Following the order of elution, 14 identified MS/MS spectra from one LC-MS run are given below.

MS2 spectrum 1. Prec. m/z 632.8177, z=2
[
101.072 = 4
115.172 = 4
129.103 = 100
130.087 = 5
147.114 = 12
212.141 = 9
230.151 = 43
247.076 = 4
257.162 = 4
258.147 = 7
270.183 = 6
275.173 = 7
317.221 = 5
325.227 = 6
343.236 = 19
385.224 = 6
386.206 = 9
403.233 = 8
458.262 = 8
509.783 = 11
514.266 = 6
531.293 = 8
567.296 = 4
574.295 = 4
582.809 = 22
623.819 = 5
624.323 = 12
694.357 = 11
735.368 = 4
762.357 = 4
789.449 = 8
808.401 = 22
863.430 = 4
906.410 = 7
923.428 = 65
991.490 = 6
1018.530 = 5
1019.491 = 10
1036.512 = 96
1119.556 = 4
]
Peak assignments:
147.114  y(1)
317.221  y(3)
789.449  y(7)
509.783  y(9)++
567.296  y(10)++
247.076  b(2)
129.103  y(1)-H2O
130.087  y(1)-NH3
101.072  immonium Q
ID: MDTQTKQDGLK [fairly confident, 90%]

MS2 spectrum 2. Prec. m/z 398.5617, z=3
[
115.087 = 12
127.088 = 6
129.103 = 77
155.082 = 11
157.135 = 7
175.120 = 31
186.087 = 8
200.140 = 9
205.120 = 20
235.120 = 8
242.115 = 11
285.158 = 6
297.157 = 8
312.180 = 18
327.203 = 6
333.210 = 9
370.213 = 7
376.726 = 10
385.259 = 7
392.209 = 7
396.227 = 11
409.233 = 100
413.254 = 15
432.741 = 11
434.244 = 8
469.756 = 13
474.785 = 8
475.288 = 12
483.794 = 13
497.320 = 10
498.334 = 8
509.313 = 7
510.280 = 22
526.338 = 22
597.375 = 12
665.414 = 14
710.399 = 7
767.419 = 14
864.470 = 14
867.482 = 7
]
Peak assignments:
175.120  y(1)
497.320  y(4)
665.414  y(6)
333.210  y(6)++
376.726  y(7)++
867.482  y(8)
434.244  y(8)++
469.756  y(9)++
327.203  b(4)
510.280  b(11)++
115.087  a(2)
ID: AALADSPAPKPR [confident, 99%]

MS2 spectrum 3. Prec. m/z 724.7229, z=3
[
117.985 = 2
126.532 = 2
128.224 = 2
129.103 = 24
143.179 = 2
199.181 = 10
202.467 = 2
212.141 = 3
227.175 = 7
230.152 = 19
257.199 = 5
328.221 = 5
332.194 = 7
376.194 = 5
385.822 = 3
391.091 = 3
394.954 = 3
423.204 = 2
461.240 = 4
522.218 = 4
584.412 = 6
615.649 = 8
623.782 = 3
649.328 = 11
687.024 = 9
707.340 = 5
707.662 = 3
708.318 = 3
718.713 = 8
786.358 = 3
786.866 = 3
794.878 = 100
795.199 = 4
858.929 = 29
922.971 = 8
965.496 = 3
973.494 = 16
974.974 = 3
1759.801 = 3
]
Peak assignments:
376.194  y(3)
794.878  y(14)++
858.929  y(15)++
922.971  y(16)++
615.649  y(16)+++
973.494  y(17)++
649.328  y(17)+++
687.024  y(18)+++
227.175  b(2)
328.221  b(3)
584.412  b(5)
786.358  y(14)-NH3++
199.181  a(2)
718.713  prec-H2O+++
212.141  int. TK-H2O
230.152  int. TK
257.199  int. KK
786.866  y(14)-NH3++ isotope
ID: ILTKKPVMAGEEEVRDNSR [fairly confident, 90%]

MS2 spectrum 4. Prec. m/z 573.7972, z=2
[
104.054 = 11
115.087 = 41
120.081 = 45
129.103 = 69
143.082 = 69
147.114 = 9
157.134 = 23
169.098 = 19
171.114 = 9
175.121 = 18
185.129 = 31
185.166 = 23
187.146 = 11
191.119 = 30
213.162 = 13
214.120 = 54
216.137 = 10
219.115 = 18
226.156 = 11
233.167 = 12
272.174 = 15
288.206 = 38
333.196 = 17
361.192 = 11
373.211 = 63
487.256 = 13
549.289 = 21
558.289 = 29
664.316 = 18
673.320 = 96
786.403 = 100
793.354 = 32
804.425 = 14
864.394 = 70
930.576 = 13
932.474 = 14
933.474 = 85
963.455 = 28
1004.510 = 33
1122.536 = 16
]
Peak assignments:
147.114  y(1)
373.211  y(3)
487.256  y(4)
558.289  y(5)
673.320  y(6)
786.403  y(7)
933.474  y(8)
1004.510  y(9)
143.082  b(2)
214.120  b(3)
361.192  b(4)
129.103  y(1)-H2O
115.087  a(2)
333.196  a(4)
191.119  int. AF-CO
219.115  int. AF
120.081  immonium F
ID: AAAFIDANPEK [confident, 99%]

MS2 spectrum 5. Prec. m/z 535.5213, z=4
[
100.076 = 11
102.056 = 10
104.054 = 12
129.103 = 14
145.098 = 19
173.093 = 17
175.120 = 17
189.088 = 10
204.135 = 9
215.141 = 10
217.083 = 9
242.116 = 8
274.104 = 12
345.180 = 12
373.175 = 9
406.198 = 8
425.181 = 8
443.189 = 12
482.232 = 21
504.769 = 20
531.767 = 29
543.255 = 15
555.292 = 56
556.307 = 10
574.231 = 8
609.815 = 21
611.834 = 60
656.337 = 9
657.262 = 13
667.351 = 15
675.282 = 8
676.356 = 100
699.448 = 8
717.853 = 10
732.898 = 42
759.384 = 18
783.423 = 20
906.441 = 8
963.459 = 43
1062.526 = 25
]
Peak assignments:
175.120  y(1)
504.769  y(8)++
555.292  y(9)++
611.834  y(10)++
676.356  y(11)++
732.898  y(12)++
783.423  y(13)++
443.189  b(4)
574.231  b(5)
675.282  b(6)
667.351  y(11)-H2O++
425.181  b(4)-H2O
215.141  int. TI
102.056  immonium E
104.054  immonium M
ID: QEGQMTIEITGEREAYKR [fairly confident, 90%]

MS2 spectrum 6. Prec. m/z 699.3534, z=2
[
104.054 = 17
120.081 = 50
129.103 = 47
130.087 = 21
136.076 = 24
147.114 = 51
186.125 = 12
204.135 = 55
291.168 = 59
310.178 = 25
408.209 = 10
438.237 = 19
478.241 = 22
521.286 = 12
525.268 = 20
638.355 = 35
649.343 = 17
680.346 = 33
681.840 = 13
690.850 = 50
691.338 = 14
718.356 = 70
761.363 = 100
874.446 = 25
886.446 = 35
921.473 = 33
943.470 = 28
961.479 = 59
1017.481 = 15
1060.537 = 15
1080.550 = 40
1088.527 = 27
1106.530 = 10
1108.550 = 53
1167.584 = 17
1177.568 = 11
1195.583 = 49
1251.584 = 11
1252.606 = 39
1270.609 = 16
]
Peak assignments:
147.114  y(1)
310.178  y(2)
680.346  y(6)
718.356  b(6)
408.209  b(7)++
886.446  b(8)
1017.481  b(9)
1088.527  b(10)
1251.584  b(11)
129.103  y(1)-H2O
130.087  y(1)-NH3
1060.537  a(10)
104.054  immonium M
120.081  immonium F
136.076  immonium Y
ID: RLFADDPAMAYK [confident, 99%]
Probably mixed in: SSFRPADISFSGK (2+), giving y(2) 204.135, y(3) 291.168, y(4) 438.237, b(4) 478.241, y(5) 525.268, y(6) 638.355, b(7) 761.363, b(8) 874.446, y(9) 921.473, b(9) 961.479, b(10) 1108.550, b(11) 1195.583, b(12) 1252.606

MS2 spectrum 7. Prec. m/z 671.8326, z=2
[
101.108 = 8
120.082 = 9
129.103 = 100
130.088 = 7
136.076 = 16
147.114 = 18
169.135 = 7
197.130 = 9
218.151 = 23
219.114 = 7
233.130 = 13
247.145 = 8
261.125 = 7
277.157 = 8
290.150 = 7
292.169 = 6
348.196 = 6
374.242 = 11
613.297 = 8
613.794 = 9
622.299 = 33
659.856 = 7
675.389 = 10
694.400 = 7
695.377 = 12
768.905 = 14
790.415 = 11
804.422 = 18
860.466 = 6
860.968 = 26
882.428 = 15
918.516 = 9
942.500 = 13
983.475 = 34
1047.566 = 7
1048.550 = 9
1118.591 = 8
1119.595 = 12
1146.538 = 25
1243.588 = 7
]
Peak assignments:
147.114  y(1)
882.428  y(8)
983.475  y(9)
1146.538  y(10)
1243.588  y(11)
622.299  y(11)++
197.130  b(2)
129.103  y(1)-H2O
130.088  y(1)-NH3
613.297  y(11)-H2O++
169.135  a(2)
101.108  immonium K
120.082  immonium F
136.076  immonium Y
613.794  y(11)-H2O++ isotope
ID: VPYTGDIESFSK [fairly confident, 90%]
Probably mixed in: KYLAFAAQAEKDGMIGVAK (3+), giving y(2) 218.151, b(2) 292.169, y(4) 374.242, y(7) 675.389, b(6) 694.400, y(8) 790.415, y(9) 918.516, y(11) 1118.591

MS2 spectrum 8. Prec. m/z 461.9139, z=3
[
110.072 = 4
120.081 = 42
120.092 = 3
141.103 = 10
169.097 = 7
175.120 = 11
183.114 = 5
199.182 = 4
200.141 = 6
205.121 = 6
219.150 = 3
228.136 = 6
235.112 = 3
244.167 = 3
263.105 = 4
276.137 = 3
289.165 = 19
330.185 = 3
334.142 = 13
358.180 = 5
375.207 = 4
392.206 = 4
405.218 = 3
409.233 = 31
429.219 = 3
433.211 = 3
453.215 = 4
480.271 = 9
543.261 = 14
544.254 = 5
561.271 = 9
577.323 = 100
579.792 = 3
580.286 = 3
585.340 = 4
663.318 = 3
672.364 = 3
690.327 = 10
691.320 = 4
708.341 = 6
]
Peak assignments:
175.120  y(1)
409.233  y(3)
205.121  y(3)++
480.271  y(4)
577.323  y(5)
289.165  y(5)++
228.136  b(2)
375.207  b(3)
561.271  b(5)
708.341  b(6)
392.206  y(3)-NH3
330.185  y(6)-NH3++
358.180  b(3)-NH3
429.219  b(4)-NH3
543.261  b(5)-H2O
690.327  b(6)-H2O
691.320  b(6)-NH3
200.141  a(2)
141.103  int. PA-CO
169.097  int. PA
263.105  int. DF
334.142  int. FAD
433.211  int. VFAD
110.072  immonium H
120.081  immonium F
ID: QVFADFVPAPHR [confident, 99%]

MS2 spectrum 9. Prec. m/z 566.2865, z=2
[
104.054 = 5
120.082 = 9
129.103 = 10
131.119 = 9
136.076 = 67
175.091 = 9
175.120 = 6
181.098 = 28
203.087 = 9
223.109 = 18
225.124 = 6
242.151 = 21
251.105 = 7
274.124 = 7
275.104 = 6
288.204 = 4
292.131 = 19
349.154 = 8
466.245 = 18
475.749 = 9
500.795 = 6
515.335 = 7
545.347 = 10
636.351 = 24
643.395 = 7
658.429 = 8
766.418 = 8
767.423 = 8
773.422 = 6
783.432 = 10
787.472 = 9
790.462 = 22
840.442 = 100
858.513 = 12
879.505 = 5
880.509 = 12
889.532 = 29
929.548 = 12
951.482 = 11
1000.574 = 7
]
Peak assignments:
175.120  y(1)
466.245  y(4)
636.351  y(6)
840.442  y(8)
292.131  b(2)
349.154  b(3)
951.482  y(9)-NH3
475.749  y(9)-H2O++
274.124  b(2)-H2O
275.104  b(2)-NH3
120.082  immonium F
136.076  immonium Y
ID: YQGFAVGSFR [confident, 99%]
Probably mixed in: MAAAELGISIR (2+), giving b(2) 203.087, y(2) 288.204, y(5) 545.347, y(6) 658.429, y(7) 787.472, y(8) 858.513, y(9) 929.548

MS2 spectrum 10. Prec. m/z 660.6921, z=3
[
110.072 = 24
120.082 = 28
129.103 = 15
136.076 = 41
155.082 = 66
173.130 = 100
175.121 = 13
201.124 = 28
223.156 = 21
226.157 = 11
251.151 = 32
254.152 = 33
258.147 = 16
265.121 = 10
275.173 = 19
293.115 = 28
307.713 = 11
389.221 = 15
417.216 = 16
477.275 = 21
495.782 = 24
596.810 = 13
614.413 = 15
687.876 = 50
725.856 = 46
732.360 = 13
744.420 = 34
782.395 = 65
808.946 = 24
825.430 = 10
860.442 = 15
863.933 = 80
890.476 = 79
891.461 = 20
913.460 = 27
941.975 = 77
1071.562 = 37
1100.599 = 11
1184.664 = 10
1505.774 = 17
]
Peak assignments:
275.173  y(2)
732.360  y(7)
687.876  y(12)++
744.420  y(13)++
808.946  y(14)++
890.476  y(15)++
201.124  b(2)
129.103  y(1)-H2O
258.147  y(2)-NH3
173.130  a(2)
136.076  immonium Y
ID: SIYELPLRLYGEGVDQK [fairly confident, 90%]

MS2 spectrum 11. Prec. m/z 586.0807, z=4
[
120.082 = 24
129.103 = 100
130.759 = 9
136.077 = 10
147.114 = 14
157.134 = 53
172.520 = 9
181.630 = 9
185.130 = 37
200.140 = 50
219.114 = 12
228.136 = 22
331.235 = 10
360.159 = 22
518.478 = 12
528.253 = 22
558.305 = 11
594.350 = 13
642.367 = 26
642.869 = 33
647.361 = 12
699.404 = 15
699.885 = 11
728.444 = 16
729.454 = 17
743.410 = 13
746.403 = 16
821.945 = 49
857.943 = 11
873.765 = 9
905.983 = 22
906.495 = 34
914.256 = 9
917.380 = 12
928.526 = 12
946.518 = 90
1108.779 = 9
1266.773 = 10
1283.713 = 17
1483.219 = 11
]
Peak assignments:
147.114  y(1)
331.235  y(3)
729.454  y(7)
1283.713  y(12)
642.367  y(12)++
699.885  y(13)++
821.945  y(15)++
905.983  y(17)++
743.410  y(21)+++
185.130  b(2)
129.103  y(1)-H2O
157.134  a(2)
360.159  int. PFD
528.253  int. PAPFD
120.082  immonium F
642.869  y(12)++ isotope
ID: LAAFKPAPFDPEAEKDVLAAIK [fairly confident, 90%]

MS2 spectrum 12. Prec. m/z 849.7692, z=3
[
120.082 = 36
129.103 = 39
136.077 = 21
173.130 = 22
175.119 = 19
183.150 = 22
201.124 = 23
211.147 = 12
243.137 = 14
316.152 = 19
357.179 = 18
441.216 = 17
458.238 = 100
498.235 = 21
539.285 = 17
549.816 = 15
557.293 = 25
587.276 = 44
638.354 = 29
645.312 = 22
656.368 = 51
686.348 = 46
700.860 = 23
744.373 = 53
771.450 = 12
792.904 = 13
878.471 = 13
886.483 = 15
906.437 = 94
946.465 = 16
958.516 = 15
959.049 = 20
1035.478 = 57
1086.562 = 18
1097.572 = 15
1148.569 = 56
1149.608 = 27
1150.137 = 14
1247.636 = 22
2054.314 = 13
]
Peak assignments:
175.119  y(1)
458.238  y(4)
587.276  y(5)
686.348  y(6)
906.437  y(8)
1035.478  y(9)
1148.569  y(10)
1247.636  y(11)
946.465  y(17)++
201.124  b(2)
316.152  b(3)
557.293  b(5)
656.368  b(6)
441.216  y(4)-NH3
539.285  b(5)-H2O
638.354  b(6)-H2O
173.130  a(2)
357.179  int. DLQ
498.235  int. PANSQ
120.082  immonium F
136.077  immonium Y
ID: TVDLQVPANSQFVLEGYVEPGER [confident, 99%]

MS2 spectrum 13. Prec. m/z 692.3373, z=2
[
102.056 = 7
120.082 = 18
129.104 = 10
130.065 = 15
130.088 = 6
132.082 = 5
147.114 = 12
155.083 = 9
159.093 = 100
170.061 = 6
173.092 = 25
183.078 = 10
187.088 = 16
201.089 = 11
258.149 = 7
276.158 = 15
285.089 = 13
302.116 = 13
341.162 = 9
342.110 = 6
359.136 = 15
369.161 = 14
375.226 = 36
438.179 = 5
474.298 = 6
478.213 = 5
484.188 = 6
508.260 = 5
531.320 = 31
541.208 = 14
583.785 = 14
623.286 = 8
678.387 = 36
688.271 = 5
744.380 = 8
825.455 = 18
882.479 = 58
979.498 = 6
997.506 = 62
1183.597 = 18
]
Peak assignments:
147.114  y(1)
276.158  y(2)
375.226  y(3)
474.298  y(4)
531.320  y(5)
678.387  y(6)
825.455  y(7)
882.479  y(8)
997.506  y(9)
1183.597  y(10)
201.089  b(2)
129.104  y(1)-H2O
130.088  y(1)-NH3
258.149  y(2)-H2O
979.498  y(9)-H2O
583.785  y(10)-NH3++
183.078  b(2)-H2O
369.161  b(3)-H2O
484.188  b(4)-H2O
541.208  b(5)-H2O
102.056  a(1)
173.092  a(2)
302.116  int. WD
359.136  int. WDG
120.082  immonium F
159.093  immonium W
ID: EAWDGFFGVVEK [confident, 99%]

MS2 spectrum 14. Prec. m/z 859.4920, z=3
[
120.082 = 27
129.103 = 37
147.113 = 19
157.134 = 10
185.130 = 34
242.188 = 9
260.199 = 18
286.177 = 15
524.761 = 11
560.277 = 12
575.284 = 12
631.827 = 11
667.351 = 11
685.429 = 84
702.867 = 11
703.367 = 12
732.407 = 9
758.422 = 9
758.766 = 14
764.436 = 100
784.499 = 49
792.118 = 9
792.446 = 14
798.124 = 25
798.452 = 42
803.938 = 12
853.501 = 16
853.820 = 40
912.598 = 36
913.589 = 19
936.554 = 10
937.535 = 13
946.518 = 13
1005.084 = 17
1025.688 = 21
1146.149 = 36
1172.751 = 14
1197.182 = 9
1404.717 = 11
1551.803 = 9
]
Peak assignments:
147.113  y(1)
260.199  y(2)
685.429  y(7)
784.499  y(8)
912.598  y(9)
1025.688  y(10)
1172.751  y(11)
936.554  y(18)++
1005.084  y(19)++
1146.149  y(22)++
764.436  y(22)+++
798.124  y(23)+++
185.130  b(2)
286.177  b(3)
631.827  b(12)++
667.351  b(13)++
1404.717  b(14)
702.867  b(14)++
1551.803  b(15)
946.518  b(18)++
129.103  y(1)-H2O
242.188  y(2)-H2O
157.134  a(2)
853.501  prec-H2O+++
853.820  prec-NH3+++
120.082  immonium F
703.367  b(14)++ isotope
798.452  y(23)+++ isotope
ID: IATPGQHTVEEVAAFLKVPAASVIK [confident, 99%]

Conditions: Conditions of this sample: material: cells; genotype: wild type; treatment: electron donor: ethanol; dose: 20 mM; medium: sulfate basal medium with cobalt and vitamin B12; time: mid-exponential phase. Protease: trypsin. Data were collected with HCD fragmentation on Orbitrap Exploris 480.